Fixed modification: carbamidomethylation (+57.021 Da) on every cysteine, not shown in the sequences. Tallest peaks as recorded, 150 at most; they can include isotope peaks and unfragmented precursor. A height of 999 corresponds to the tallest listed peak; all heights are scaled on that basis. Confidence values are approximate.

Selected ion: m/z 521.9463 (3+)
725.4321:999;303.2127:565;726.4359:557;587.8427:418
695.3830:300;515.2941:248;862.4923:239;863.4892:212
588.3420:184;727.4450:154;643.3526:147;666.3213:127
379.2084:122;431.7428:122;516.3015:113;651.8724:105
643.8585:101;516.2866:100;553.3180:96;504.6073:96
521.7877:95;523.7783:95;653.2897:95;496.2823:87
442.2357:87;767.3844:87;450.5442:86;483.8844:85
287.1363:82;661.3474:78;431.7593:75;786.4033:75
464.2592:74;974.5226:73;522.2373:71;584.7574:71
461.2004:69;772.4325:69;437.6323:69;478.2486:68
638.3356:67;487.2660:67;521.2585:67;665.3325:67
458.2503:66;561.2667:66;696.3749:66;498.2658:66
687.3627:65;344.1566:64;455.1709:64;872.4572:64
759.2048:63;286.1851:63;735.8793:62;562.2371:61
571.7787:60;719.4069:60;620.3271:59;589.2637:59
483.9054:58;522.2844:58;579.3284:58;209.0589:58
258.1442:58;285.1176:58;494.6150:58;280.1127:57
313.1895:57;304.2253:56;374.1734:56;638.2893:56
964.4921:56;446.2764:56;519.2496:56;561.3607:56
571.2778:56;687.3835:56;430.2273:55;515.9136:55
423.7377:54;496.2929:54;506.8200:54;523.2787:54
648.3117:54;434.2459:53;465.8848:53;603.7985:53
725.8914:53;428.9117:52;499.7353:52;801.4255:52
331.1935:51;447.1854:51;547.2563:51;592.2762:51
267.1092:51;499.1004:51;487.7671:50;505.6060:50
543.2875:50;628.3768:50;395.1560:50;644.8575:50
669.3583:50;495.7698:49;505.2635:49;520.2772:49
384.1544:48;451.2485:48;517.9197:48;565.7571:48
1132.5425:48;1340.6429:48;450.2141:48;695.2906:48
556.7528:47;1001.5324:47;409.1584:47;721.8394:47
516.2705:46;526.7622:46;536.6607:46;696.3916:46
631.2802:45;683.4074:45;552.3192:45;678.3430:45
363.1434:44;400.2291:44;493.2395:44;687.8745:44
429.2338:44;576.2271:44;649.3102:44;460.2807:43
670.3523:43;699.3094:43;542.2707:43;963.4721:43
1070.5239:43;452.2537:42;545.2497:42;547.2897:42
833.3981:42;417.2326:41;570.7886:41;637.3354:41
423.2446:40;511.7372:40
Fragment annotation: 303.21 y2 +KR, 515.29 y4 +PD, 628.38 y5 +L, 725.43 y6 +P, 862.49 y7 +H, 431.74 y7++, 495.77 y8++ +Q, 552.32 y9++ +I, 587.84 y10++ +A, 651.87 y11++ +Q, 695.38 y12++ +S, 461.20 b5, 286.19 y2-NH3, 400.23 y3-H2O, 498.27 y4-NH3, 487.27 y8-NH3++, 579.33 y10-NH3++, 643.35 y11-NH3++, 516.27 precursor-NH3+++, 287.14 internal SQA, 313.19 internal QAI, 379.21 internal IQH, 487.77 y8-NH3++ isotope, 588.34 y10++ isotope, 643.86 y11-NH3++ isotope, 726.44 y6 isotope, 727.45 y6 2nd isotope, 863.49 y7 isotope
Assignment: SSSQAIQHPLPDKR
Match probability: 99%
Modified residues: none
Elemental formula: C66H110N22O22
Error: +0.4 ppm
Matched intensity: 42%
Bond coverage: 10 of 13
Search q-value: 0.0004
Observed mass: 1562.817 Da
Order not fixed by the main ion series: P11-D12, K13-R14

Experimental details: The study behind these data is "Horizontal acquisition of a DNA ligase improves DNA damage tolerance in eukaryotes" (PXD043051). Species of origin: Adineta vaga. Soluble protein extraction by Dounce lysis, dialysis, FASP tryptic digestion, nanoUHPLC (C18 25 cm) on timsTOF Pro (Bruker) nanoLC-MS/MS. Sample conditions: material: whole animal soluble protein extract. Digest: trypsin. Run on timsTOF Pro.